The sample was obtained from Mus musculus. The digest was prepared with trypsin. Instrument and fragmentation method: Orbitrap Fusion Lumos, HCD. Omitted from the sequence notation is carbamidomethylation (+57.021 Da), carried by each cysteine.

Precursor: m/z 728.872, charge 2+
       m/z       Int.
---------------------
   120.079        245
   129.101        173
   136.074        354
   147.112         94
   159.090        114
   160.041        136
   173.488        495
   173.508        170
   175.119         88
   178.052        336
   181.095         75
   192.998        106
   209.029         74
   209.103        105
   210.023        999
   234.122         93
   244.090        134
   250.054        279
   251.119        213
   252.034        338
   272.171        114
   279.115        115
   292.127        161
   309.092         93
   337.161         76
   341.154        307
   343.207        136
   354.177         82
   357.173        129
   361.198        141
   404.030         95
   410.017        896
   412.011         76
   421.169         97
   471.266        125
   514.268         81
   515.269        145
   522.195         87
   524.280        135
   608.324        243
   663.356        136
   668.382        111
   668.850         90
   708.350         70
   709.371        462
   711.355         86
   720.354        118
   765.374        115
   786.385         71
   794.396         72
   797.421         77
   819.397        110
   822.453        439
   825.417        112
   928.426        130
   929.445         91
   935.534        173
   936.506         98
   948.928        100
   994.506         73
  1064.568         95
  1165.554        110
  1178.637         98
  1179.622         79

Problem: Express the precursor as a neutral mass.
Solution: (m/z − 1.00728) × 2 = 1455.729 Da.

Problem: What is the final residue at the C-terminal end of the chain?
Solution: R (arginine).

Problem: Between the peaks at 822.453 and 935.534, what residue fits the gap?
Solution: Gap of 113.081 observed, consistent with residue mass 113.084 for leucine or isoleucine (L/I).

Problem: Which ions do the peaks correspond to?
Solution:
- y1 +R, 175.12
- y2 +P, 272.17
- y3 +A, 343.21
- y4 +Q, 471.27
- y5 +H, 608.32
- y6 +T, 709.37
- y7 +L, 822.45
- y8 +L, 935.53
- y9 +E, 1064.57
- y11^2 +FN, 663.36
- b2 +MF, 279.12
- b4 +NE, 522.20
- y9-NH3^2, 524.28
- a2, 251.12
- precursor-NH3^2, 720.35
- HQA internal, 337.16
- NEL internal, 357.17
- imm. F, 120.08

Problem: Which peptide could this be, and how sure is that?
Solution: MFNELLTHQAPR
Reliability: very strong, 99%

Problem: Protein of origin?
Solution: Hematopoietic prostaglandin D synthase (Hpgds, Q9JHF7), residues 115 to 126.

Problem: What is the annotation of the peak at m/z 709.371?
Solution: m/z 709.371 is labelled y6, which refers to the last 6 residues (THQAPR), charge 1+.

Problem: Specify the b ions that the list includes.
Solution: b2 and b4.

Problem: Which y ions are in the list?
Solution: y1, y2, y3, y4, y5, y6, y7, y8, y9 and y11.